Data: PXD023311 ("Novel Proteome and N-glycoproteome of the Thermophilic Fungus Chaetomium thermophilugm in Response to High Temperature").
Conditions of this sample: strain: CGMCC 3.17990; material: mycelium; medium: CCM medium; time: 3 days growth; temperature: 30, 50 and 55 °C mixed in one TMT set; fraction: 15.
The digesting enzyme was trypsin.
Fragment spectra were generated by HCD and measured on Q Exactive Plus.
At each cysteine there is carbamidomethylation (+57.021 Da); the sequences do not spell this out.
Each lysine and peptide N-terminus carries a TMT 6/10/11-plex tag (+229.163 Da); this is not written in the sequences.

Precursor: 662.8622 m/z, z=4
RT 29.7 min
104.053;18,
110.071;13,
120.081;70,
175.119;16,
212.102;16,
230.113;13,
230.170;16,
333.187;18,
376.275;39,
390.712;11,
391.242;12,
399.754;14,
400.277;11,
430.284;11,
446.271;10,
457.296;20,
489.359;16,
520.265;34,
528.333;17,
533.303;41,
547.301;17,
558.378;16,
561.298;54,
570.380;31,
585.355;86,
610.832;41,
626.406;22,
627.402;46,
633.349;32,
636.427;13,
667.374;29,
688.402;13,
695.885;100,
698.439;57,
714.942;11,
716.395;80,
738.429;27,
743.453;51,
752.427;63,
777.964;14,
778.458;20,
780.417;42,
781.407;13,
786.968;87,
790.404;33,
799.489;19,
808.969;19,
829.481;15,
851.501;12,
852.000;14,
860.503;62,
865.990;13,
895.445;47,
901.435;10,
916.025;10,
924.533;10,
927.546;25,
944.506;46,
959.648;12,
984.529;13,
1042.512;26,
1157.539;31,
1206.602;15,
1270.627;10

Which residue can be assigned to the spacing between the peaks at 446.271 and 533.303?
They sit 87.032 apart, and that matches serine (S) (residue mass 87.032).

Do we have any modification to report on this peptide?
No, nothing to report.

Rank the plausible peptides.
ALQEAQNHVLGLINQQESLASR
Posterior probability: 0.99

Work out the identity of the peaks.
695.885 (b11++); 752.427 (b12++); 561.298 (b8++); 533.303 (y5); 610.832 (b9++); 790.404 (y7); 667.374 (b10++); 808.969 (b13++); 333.187 (y3); 175.119 (y1); 230.170 (cleaved tag); 984.529 (b7); 110.071 (imm(H)); 865.990 (b14++); 901.435 (y8-NH3); 446.271 (y4)
Likely also present: QVLGATQFSGTPDRPILFLK, 4+, precursor 662.39. Ions: 376.275 (y1); 457.296 (b2); 489.359 (y2); 570.380 (b3); 627.402 (b4); 636.427 (y3); 698.439 (b5); 799.489 (b6); 927.546 (b7); 959.648 (y6)